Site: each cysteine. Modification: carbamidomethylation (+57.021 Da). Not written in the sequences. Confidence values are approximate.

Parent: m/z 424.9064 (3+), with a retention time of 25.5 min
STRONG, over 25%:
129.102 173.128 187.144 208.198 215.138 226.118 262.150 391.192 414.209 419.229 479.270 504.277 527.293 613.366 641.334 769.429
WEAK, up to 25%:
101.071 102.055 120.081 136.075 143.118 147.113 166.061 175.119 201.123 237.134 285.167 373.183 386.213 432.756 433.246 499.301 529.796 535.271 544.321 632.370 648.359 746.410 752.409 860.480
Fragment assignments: Q immonium 101.071, E immonium 102.055, y1 175.119, y2 262.150, b2 285.167, y3-H2O 373.183, a3 386.213, y3 391.192, b3 414.209, prec-NH3³⁺ 419.229, b7-H2O²⁺ 432.756, b7-NH3²⁺ 433.246, a4 499.301, y4 504.277, b4 527.293, y5 632.370, b5 641.334, y6 746.410, b6-NH3 752.409, b6 769.429
First choice: RQEINKIESR 99%
Molecular formula: C52H93N19O18 | Calculated monoisotopic mass: 1271.6946 Da | Error: +2.2 ppm | Bonds covered: 8 of 9 | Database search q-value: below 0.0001 | Observed mass: 1271.697 Da | Order not fixed by the main ion series: R1-Q2

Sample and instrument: The sample under study is from Burkholderia sp. H5.7(2011). The sample: strain: SRS-46; genome: SAMN08567954; material: cells; treatment: uranyl nitrate; dose: 1000 µM uranium; time: 1 day; medium: 4 M medium with 0.04% yeast extract. The sample was digested using trypsin. The data come from Q Exactive.